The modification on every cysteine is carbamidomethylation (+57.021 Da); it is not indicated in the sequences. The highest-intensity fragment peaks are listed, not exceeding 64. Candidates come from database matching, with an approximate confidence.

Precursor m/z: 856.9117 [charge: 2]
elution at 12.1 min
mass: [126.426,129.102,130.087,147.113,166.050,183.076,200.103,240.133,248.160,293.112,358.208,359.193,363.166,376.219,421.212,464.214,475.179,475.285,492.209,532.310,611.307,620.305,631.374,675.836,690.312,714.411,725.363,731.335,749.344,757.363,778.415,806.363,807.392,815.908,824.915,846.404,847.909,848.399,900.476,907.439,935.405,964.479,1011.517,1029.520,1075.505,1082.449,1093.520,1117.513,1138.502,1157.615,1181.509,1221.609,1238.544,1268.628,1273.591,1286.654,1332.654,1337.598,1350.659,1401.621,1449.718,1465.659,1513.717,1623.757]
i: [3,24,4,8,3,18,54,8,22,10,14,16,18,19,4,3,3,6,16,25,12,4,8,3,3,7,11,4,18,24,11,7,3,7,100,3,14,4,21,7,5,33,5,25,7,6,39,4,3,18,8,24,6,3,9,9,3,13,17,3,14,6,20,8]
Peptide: AQYEKEGEM(+15.99)VGVQTK
Est. probability: 0.99
Formula: C72H117N19O27S
Monoisotopic mass: 1711.8087 Da
Mass error: +0.1 ppm
Intensity explained: 93%
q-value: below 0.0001
Observed mass: 1711.809 Da
Order not shown by the fragments: A1-Q2
Fragment assignments: y1 at 147.113; y2 at 248.160; y3 at 376.219; y4 at 475.285; y5 at 532.310; y6 at 631.374; y7 at 778.415; y8 at 907.439; y9 at 964.479; y10 at 1093.520; y11 at 1221.609; y11++ at 611.307; y12 at 1350.659; y12++ at 675.836; y13 at 1513.717; y13++ at 757.363; b2 at 200.103; b3 at 363.166; b4 at 492.209; b5 at 620.305; b6 at 749.344; b7 at 806.363; b8 at 935.405; b9 at 1082.449; b10 at 1181.509; b11 at 1238.544; b12 at 1337.598; b13 at 1465.659; y1-H2O at 129.102; y1-NH3 at 130.087; y3-H2O at 358.208; y3-NH3 at 359.193; y7-CH4SO at 714.411; y9-CH4SO at 900.476; y10-CH4SO at 1029.520; y10-H2O at 1075.505; y11-CH4SO at 1157.615; y12-CH4SO at 1286.654; y12-H2O at 1332.654; y13-CH4SO at 1449.718; y13-CH4SO++ at 725.363; y14-H2O at 1623.757; b2-NH3 at 183.076; b4-NH3 at 475.179; b6-H2O at 731.335; b10-CH4SO at 1117.513; a4 at 464.214; prec-CH4SO++ at 824.915; prec-H2O++ at 847.909; prec-NH3++ at 848.399; int. YE at 293.112

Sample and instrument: The sample material stems from Sordaria macrospora. Recorded for this sample: strain: R19027 (wild type); genotype: wild type; genome: PRJNA391581; material: mycelium; time: 7 days; medium: BMM liquid medium; method: trypsin digestion, pH 8. Protease used: trypsin.